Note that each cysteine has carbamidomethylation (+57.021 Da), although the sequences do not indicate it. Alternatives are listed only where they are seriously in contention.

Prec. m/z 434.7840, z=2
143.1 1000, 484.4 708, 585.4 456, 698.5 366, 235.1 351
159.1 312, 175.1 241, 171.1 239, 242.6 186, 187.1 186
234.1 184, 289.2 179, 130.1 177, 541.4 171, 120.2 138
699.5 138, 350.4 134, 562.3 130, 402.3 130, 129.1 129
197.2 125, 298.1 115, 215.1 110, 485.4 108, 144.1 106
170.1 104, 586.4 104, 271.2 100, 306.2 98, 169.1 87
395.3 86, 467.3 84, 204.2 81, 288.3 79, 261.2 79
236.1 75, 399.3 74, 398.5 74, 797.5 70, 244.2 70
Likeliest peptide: GLITPVIR
Match confidence: 0.99
Modified residues: none
Precursor mass error: -0.9 ppm
Share of listed intensity explained: 50%
Cleavages seen: 5 of 7
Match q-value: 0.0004
Protein match: Dihydrolipoyllysine-residue succinyltransferase component of 2-oxoglutarate dehydrogenase complex (sucB, P57389)
Residues the ladder does not order: G1-L2, P5-V6
Interpreted peaks: a2 at 143.1, b2 at 171.1, y1 at 175.1, y4(2+) at 242.6, y2-17 at 271.2, y2 at 288.3, y4 at 484.4, y4+i at 485.4, y5 at 585.4, y5+i at 586.4, y6 at 698.5, y6+i at 699.5

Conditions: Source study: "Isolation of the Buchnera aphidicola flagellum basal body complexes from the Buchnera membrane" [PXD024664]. Sample species: Buchnera aphidicola str. APS (Acyrthosiphon pisum). Conditions of this sample: strain: APS (symbiont of Acyrthosiphon pisum); material: Buchnera cells isolated from pea aphids; host: Acyrthosiphon pisum line LSR1, 4th instar. The protease used was trypsin. The spectra were recorded on Orbitrap Fusion. Expect fragment mass errors of up to 0.5 m/z.